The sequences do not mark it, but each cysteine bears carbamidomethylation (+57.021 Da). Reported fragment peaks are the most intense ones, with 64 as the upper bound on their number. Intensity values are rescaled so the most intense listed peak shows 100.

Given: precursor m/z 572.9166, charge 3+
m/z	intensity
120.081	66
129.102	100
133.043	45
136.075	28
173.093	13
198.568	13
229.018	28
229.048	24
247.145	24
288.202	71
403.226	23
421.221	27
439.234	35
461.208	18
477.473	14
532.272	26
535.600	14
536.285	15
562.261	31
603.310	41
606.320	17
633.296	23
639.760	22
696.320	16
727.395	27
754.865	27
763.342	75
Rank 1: KFYPCEECAEDLR (prob. 99%)
Mods: only the fixed ones | Chemical formula: C73H109N19O25S2 | Theoretical neutral mass: 1715.7283 Da | Precursor error: -0.2 ppm | Explained intensity: 57% | Cleavages seen: 8 of 12
Assigned peaks: y2 (288.20); y3 (403.23); y4 (532.27); y5 (603.31); y6 (763.34); y10++ (639.76); b3 (439.23); b4 (536.29); b5 (696.32); b3-H2O (421.22); immonium F (120.08); immonium C(cam) (133.04); immonium Y (136.08)

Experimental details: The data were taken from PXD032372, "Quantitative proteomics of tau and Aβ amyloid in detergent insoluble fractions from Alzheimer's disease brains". Sample origin: Homo sapiens. The sample: material: frontal cortex; clinical group: Alzheimer's disease. The digest was prepared with Lys-N. The mass spectrometer used was Orbitrap Eclipse, with HCD as the fragmentation method.